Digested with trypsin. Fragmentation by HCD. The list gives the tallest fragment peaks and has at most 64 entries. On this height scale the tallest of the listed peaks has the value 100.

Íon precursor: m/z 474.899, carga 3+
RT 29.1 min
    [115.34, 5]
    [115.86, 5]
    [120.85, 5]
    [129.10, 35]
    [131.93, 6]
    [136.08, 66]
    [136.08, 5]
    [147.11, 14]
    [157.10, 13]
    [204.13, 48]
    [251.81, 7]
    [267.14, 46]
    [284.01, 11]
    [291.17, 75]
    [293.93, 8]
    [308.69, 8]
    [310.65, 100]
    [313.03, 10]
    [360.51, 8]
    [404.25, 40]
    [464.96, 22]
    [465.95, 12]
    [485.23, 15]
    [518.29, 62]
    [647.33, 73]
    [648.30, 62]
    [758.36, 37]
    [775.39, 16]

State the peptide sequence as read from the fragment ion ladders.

A neutral mass of 1421.675 Da follows from the precursor at m/z 474.899 with charge 3+.

y-ion series, C-terminus onward, starting at 19.018 (water plus a proton):
y1 147.11: +128.09 = K
y2 204.13: +57.02 = G
y3 291.17: +87.04 = S
y4 404.25: +113.08 = L/I
y5 518.29: +114.04 = N
y6 647.33: +129.04 = E
y7 775.39: +128.06 = Q
Delta (MH+ - last y): 647.29 = an open gap

Starting from a proton (1.007), the b series reads from the N-terminus:
b(n) 485.23: +484.22 = an open gap
b(n) 648.30: +163.07 = Y

These steps get as far as [484.22 Da]YQENLSGK, leaving the gaps open. I and L are not distinguished.

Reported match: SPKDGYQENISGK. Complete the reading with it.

- SPKDG: calculated 484.228, observed 484.22
Total: 1421.679 Da calculated, 1421.675 Da from the precursor.

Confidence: confident, 99%
Fragment assignments: y1+ at 147.11, y2+ at 204.13, y3+ at 291.17, y4+ at 404.25, y5+ at 518.29, y6+ at 647.33, y7+ at 775.39, b3++ at 157.10, b5+ at 485.23, b6+ at 648.30, y1-H2O+ at 129.10, Y immonium at 136.08